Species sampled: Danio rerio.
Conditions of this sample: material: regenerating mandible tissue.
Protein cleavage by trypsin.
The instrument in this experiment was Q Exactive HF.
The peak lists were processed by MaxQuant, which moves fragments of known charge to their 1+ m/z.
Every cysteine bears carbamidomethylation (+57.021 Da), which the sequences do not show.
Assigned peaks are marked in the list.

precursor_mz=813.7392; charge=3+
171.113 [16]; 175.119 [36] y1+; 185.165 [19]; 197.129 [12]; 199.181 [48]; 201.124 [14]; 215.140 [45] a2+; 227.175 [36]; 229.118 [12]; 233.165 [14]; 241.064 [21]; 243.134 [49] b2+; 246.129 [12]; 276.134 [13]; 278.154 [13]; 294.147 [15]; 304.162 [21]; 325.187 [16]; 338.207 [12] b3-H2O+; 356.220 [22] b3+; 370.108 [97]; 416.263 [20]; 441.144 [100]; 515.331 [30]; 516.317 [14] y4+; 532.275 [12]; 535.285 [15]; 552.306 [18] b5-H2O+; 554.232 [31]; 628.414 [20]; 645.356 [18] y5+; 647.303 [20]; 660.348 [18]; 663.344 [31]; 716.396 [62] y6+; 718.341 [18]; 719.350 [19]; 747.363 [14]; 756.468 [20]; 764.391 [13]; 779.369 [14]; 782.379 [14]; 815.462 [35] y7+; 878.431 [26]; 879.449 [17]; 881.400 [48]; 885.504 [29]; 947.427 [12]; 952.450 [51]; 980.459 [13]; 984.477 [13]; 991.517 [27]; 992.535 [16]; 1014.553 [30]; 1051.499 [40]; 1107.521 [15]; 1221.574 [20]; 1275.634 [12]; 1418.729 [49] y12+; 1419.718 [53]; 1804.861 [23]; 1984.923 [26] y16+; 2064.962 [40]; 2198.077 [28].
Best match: ELLVDCYKPTEEFVAELLDR (fairly high)
Modified residues: only the fixed ones
Molecular formula: C109H171N25O36S
Calculated mass: 2438.2039 Da
Intensity explained: 23%
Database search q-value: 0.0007
Neutral mass: 2438.196 Da